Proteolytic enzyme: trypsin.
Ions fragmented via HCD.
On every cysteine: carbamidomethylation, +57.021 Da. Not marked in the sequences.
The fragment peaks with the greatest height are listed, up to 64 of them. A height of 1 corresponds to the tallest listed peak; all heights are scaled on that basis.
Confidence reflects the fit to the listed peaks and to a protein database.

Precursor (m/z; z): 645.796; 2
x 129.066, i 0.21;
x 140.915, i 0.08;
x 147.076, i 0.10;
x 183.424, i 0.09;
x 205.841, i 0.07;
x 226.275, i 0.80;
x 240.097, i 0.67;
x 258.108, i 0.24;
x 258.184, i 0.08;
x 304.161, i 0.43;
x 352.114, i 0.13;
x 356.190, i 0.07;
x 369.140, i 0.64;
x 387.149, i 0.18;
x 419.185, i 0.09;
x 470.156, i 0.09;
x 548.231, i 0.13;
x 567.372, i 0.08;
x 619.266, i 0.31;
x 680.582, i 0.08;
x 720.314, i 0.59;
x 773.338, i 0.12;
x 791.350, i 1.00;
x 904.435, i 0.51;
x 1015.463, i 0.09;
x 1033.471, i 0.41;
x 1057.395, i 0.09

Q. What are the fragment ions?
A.
| m/z | ion |
|---|---|
| 304.161 | y2 |
| 419.185 | y3 |
| 548.231 | y4 |
| 619.266 | y5 |
| 720.314 | y6 |
| 791.350 | y7 |
| 904.435 | y8 |
| 1033.471 | y9 |
| 258.108 | b2 |
| 387.149 | b3 |
| 773.338 | y7-H2O |
| 1015.463 | y9-H2O |
| 240.097 | b2-H2O |
| 369.140 | b3-H2O |

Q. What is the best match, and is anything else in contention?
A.
1) EQELATAEDER - almost certain, 99%

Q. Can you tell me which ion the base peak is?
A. m/z 791.350: y7, the last 7 residues (ATAEDER), charge 1+.

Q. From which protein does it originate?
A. RRM domain-containing protein (CHLRE_03g169150v5, A0A2K3DWY6, Chlamydomonas reinhardtii), residues 76 to 86.